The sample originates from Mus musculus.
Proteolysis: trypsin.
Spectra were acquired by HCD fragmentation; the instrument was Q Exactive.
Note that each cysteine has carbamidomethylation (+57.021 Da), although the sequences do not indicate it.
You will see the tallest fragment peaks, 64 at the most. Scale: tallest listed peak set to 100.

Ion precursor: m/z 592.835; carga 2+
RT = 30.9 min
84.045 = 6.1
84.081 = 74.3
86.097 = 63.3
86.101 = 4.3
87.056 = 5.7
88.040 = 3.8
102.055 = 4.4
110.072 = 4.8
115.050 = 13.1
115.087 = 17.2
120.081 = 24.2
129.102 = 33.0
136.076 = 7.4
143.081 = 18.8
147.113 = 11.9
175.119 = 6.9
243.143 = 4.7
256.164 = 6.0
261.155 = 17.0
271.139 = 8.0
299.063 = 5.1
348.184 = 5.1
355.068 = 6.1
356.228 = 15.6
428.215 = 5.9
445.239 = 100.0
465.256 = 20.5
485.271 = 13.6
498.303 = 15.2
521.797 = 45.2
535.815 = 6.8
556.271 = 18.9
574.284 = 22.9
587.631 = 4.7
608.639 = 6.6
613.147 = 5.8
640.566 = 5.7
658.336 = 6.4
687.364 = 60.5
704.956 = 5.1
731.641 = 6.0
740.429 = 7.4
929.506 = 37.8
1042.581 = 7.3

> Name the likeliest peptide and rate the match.
AALK(gg)LEPSNK (0.99)

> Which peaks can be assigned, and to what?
{"147.11": "y1", "261.16": "y2", "348.18": "y3", "445.24": "y4", "574.28": "y5", "687.36": "y6", "929.51": "y7", "465.26": "y7++", "1042.58": "y8", "521.80": "y8++", "143.08": "b2", "256.16": "b3", "498.30": "b4", "740.43": "b6", "129.10": "y1-H2O", "243.14": "y2-H2O", "428.22": "y4-NH3", "556.27": "y5-H2O", "115.09": "a2", "356.23": "internal-LK(gg)", "485.27": "internal-K(gg)LE", "84.05": "immonium E-H2O", "84.08": "immonium K-NH3", "86.10": "immonium L/I", "87.06": "immonium N", "102.06": "immonium E"}

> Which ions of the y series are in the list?
y1, y2, y3, y4, y5, y6, y7 and y8.

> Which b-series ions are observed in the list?
b2, b3, b4 and b6.

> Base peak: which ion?
The peak at m/z 445.239 is assigned to y4, which represents the last 4 residues (PSNK), charge 1+.